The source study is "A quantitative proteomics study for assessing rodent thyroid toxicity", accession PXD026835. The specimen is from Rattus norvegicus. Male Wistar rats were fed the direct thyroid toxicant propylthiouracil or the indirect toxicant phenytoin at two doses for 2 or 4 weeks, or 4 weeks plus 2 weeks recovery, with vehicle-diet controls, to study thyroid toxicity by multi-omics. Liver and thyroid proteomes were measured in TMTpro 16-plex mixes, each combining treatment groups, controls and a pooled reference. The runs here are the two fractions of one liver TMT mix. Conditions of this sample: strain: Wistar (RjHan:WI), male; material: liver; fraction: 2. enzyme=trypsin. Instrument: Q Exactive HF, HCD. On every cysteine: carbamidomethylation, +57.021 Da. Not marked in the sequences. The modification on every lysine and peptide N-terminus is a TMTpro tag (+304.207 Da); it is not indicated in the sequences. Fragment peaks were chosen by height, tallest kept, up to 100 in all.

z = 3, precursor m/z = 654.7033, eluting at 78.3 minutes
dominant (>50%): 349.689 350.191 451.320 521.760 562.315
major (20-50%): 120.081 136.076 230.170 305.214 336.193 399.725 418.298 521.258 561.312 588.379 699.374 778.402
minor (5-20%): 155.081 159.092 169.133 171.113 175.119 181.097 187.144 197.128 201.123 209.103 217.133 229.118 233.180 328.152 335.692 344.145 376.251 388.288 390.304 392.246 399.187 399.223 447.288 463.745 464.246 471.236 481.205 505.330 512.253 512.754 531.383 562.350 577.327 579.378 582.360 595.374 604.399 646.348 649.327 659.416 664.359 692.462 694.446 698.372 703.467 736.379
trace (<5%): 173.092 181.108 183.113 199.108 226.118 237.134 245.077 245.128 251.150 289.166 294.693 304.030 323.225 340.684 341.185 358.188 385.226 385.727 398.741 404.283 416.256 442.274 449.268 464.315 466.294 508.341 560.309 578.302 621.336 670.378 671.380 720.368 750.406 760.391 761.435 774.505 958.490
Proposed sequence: SGQSNPTFFLQK
Confidence: 99%
Modifications: only the fixed ones
Molecular formula: C77[13C]14H142N18[15N]4O25
Mass error: +0.7 ppm
Share of listed intensity explained: 19%
Bond coverage: 8 of 11
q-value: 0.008
From protein: Acyl-CoA dehydrogenase family member 11 (Acad11, B3DMA2)
Position in protein: 49-60
Species: Rattus norvegicus
Neutral mass: 1961.088 Da
Stretches of unproven order: P6-F9
Labelled peaks:
- y1, 451.320
- imm. F, 120.081
- cleaved tag, 305.214
- b5, 778.402
- b3, 577.327
- y2, 579.378
- b1, 392.246
- b4, 664.359
- y2-NH3, 562.350
- b4-H2O, 646.348
- y3, 692.462
- b2, 449.268
- b7-H2O, 958.490
- a5, 750.406
- b5-H2O, 760.391